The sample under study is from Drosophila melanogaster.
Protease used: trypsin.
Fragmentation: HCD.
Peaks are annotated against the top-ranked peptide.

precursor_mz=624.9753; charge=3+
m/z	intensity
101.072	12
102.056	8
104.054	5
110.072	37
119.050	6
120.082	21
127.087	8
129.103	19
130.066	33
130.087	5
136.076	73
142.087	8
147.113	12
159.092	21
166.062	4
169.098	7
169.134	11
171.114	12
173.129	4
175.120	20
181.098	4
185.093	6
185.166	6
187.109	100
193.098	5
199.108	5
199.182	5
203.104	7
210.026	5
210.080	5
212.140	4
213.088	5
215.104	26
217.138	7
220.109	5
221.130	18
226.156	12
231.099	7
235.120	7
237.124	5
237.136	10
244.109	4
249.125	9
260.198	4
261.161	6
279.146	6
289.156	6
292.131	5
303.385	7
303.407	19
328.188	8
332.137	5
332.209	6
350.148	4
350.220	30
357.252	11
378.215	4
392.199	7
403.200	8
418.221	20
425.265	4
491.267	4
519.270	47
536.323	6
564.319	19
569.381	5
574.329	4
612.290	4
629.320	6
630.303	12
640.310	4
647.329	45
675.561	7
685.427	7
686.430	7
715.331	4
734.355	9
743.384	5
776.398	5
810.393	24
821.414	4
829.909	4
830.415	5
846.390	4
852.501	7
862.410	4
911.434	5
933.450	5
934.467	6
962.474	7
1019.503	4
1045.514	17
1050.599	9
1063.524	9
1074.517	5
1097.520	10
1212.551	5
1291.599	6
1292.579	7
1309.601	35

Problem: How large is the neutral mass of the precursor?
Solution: M = (m/z − 1.00728) × 3 = 1871.904 Da.

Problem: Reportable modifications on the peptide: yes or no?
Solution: Negative.

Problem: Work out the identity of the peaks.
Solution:
y1 +R: 175.120
y3 +GW: 418.221
y4 +T: 519.270
y5 +Q: 647.329
y6 +Y: 810.393
y7 +T: 911.434
y8 +W: 1097.520
y9 +D: 1212.551
y10 +P: 1309.601
y13(2+) +LVH: 829.909
b2 +DV: 215.104
b3 +L: 328.188
b5 +VH: 564.319
b7 +PD: 776.398
b8 +W: 962.474
b9 +T: 1063.524
y5-18: 629.320
y5-17: 630.303
y10-18: 1291.599
y10-17: 1292.579
b9-18: 1045.514
a2: 187.109
a5: 536.323
int PD-28: 185.093
int PD: 213.088
int HP: 235.120
int VH: 237.136
int GW: 244.109
int YQ: 292.131
int HPD: 350.148
int LVH: 350.220
imm. Q: 101.072
imm. H: 110.072
imm. Y: 136.076
imm. W: 159.092
y13(2+)+i: 830.415

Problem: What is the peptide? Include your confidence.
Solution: DVLVHPDWTYQTGWR (near certain, 99%)

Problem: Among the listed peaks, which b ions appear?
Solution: b2, b3, b5, b7, b8 and b9.

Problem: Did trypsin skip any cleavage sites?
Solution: Missed sites: 0.